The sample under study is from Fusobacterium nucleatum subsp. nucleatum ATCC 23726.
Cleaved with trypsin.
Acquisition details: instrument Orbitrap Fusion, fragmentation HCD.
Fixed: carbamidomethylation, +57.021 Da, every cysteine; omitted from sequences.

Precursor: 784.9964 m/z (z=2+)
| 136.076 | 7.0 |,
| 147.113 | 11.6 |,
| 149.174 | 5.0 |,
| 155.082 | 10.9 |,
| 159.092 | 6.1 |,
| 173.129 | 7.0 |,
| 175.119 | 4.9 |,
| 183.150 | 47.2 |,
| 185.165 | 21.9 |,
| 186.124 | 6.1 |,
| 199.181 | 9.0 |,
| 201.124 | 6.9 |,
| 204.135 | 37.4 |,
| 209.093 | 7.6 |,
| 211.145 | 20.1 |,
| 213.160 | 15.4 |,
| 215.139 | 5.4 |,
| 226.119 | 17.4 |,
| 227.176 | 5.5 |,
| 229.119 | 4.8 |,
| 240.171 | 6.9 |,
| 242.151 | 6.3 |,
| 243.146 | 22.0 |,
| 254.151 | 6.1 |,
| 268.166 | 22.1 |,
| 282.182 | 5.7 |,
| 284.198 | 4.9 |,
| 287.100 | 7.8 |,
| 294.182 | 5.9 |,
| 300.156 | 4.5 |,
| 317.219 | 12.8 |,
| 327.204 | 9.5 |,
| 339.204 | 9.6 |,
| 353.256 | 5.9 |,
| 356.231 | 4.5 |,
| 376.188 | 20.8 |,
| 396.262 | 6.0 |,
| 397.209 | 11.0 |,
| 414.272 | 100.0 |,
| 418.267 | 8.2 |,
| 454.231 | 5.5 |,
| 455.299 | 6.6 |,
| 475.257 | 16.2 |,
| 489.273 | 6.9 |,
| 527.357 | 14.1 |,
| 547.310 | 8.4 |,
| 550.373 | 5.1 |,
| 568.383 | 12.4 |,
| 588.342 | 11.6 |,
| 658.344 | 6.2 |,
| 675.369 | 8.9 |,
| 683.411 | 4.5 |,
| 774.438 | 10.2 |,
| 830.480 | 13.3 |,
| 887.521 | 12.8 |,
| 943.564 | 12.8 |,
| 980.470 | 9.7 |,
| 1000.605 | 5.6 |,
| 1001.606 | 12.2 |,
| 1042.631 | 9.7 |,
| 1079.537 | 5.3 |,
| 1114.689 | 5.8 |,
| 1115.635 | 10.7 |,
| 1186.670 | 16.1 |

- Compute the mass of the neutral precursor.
  Computed: 1567.978 Da. Method: (m/z − 1.00728) × 2.

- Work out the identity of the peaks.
  147.11 y1, 204.14 y2, 317.22 y3, 414.27 y4, 527.36 y5, 1001.61 y9, 1114.69 y10, 213.16 b2, 327.20 b3, 455.30 b4, 568.38 b5, 683.41 b6, 830.48 b7, 943.56 b8, 1042.63 b9, 186.12 y2-H2O, 396.26 y4-H2O, 550.37 b5-H2O, 185.17 a2, 268.17 internal PLG, 356.23 internal NKI, 376.19 internal IDF, 475.26 internal DFLV, 489.27 internal IDFL

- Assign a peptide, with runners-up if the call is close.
  LVNKIDFLVIPLGK (very high)

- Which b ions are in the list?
  b2, b3, b4, b5, b6, b7, b8 and b9.